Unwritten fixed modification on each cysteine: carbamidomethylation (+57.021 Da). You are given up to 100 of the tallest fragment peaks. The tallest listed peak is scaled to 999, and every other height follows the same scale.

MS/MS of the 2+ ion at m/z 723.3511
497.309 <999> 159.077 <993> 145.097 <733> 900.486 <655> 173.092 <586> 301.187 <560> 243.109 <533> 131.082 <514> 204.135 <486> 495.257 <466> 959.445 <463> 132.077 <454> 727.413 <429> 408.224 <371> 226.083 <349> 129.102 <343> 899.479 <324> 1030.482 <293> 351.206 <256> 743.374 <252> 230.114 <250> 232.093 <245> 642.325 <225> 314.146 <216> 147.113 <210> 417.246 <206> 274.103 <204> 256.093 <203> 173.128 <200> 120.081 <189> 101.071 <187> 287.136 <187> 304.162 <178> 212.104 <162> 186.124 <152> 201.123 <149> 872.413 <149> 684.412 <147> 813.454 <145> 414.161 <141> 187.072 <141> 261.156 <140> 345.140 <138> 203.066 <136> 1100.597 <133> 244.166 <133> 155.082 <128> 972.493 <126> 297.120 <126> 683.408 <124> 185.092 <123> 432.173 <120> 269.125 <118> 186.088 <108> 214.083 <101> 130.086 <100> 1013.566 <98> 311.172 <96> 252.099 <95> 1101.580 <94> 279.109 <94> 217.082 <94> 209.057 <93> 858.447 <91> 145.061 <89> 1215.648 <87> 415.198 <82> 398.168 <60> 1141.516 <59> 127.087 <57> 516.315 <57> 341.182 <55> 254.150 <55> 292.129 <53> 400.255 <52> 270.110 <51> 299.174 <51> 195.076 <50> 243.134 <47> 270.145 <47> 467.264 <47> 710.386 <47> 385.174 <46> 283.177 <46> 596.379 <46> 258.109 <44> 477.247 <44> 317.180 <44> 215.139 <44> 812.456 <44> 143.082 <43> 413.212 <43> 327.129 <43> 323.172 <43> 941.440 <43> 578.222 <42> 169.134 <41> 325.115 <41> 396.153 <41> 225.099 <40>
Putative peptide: SGSLENMPNVGVNK
Conf.: fairly high, 90%
PTMs: none
Molecular formula: C59H100N18O22S
Calculated monoisotopic mass: 1444.6980 Da
Precursor error: -7.2 ppm
Backbone bonds with an ion: 9 of 13
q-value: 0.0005
Neutral mass: 1444.688 Da
Peak labels: 129.10 y1-H2O | 130.09 y1-NH3 | 145.06 b2 | 147.11 y1 | 214.08 b3-H2O | 232.09 b3 | 261.16 y2 | 417.25 y4 | 516.32 y5 | 642.33 y12-H2O(2+) | 710.39 y7-NH3 | 727.41 y7 | 858.45 y8 | 972.49 y9
Probably mixed in: SAADSISESVPVGPK/2 at m/z 722.37, with 159.08 b2 | 230.11 b3 | 244.17 y2 | 301.19 y3 | 345.14 b4 | 400.26 y4 | 432.17 b5 | 497.31 y5 | 596.38 y6 | 683.41 y7 | 812.46 y8 | 899.48 y9

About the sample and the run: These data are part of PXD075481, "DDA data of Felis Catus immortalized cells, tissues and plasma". Sample origin: Felis catus. Sample conditions: material: brain tissue; health: healthy. Digestion of the proteins employed trypsin. Which instrument and fragmentation? Q Exactive HF and HCD.